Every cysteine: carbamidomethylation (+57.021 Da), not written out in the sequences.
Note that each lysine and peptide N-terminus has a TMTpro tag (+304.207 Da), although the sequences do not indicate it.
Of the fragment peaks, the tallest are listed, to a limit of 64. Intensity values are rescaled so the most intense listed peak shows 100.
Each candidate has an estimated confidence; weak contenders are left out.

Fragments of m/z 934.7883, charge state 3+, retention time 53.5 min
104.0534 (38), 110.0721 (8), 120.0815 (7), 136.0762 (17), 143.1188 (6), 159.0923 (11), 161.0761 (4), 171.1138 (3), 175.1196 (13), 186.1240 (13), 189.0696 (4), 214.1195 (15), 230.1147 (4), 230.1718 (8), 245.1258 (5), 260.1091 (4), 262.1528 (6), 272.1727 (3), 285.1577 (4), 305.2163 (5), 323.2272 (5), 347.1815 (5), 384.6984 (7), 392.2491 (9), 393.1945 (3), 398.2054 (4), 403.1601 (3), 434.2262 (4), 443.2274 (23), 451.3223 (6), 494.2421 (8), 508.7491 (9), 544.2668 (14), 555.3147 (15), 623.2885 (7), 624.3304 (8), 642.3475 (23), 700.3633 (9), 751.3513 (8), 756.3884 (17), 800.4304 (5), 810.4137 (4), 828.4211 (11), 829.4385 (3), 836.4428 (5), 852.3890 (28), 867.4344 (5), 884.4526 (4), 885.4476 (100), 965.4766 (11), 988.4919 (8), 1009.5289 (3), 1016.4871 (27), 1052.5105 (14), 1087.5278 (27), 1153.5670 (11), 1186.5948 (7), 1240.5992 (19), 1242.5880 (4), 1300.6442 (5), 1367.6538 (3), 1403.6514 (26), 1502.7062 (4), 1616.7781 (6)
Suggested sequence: SYSWGMAVNVYSTSITQETMSR
Estimated confidence: confident, 99%
Modifications: only the fixed ones
Intensity explained: 78%
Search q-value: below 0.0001
Protein: Microtubule-associated protein RP/EB family member 2 (Mapre2, Q8R001)
Taxon: Mus musculus
Stretches of unproven order: none
Ions assigned:
  104.0534 Imm-M
  136.0762 Imm-Y
  143.1188 int. AV-CO
  159.0923 Imm-W
  161.0761 int. GM-CO
  171.1138 int. AV
  175.1196 y(1)
  186.1240 int. VN-CO
  189.0696 int. GM
  214.1195 int. VN
  230.1147 int. TQ
  245.1258 y(2)-NH3
  260.1091 int. GMA
  262.1528 y(2)
  285.1577 int. AVN
  305.2163 whole tag
  392.2491 b(1)
  393.1945 y(3)
  494.2421 y(4)
  555.3147 b(2)
  623.2885 y(5)
  624.3304 b(3)-H2O
  642.3475 b(3)
  751.3513 y(6)
  800.4304 a(4)
  810.4137 b(4)-H2O
  828.4211 b(4)
  852.3890 y(7)
  867.4344 b(5)-H2O
  885.4476 b(5)
  965.4766 y(8)
  988.4919 a(6)
  1016.4871 b(6)
  1052.5105 y(9)
  1087.5278 b(7)
  1153.5670 y(10)
  1186.5948 b(8)
  1240.5992 y(11)
  1300.6442 b(9)
  1403.6514 y(12)
  1502.7062 y(13)
  1616.7781 y(14)

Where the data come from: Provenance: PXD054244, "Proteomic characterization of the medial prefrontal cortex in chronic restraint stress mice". The sample material stems from Mus musculus. Digested with trypsin. MS/MS acquired on Orbitrap Fusion Lumos.